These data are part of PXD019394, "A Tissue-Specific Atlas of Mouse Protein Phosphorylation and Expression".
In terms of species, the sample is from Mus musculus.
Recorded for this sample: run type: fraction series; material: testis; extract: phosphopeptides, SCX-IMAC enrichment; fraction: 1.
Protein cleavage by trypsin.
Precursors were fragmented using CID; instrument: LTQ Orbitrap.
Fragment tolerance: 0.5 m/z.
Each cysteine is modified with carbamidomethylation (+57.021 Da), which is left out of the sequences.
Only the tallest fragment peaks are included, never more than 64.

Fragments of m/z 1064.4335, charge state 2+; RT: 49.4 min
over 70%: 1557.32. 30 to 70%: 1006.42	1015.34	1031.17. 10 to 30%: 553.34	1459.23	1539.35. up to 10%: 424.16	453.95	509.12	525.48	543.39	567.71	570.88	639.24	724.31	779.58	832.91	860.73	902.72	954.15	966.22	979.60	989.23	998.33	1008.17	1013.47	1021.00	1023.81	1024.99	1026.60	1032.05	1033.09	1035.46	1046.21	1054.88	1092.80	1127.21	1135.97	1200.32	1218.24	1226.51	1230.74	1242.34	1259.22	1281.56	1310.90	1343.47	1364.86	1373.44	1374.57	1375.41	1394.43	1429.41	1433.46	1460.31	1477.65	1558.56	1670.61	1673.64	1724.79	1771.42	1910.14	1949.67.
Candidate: NLETLPSFSS[+79.9663]DEEDS[+79.9663]VAK (40%) or NLETLPSFS[+79.9663]SDEEDS[+79.9663]VAK (25%) or NLETLPSFS[+79.9663]S[+79.9663]DEEDSVAK (20%)
Organism: Mus musculus; Observed mass: 2126.852 Da
Peak annotations (best match): y13 1557.32; precursor-H3PO4^2+ 1015.34; b5-H2O 553.34; y13-H2O 1539.35; y14 1670.61; y17-H2O^2+ 998.33; y10 1226.51; a5 543.39; y15-H3PO4 1673.64; y11 1373.44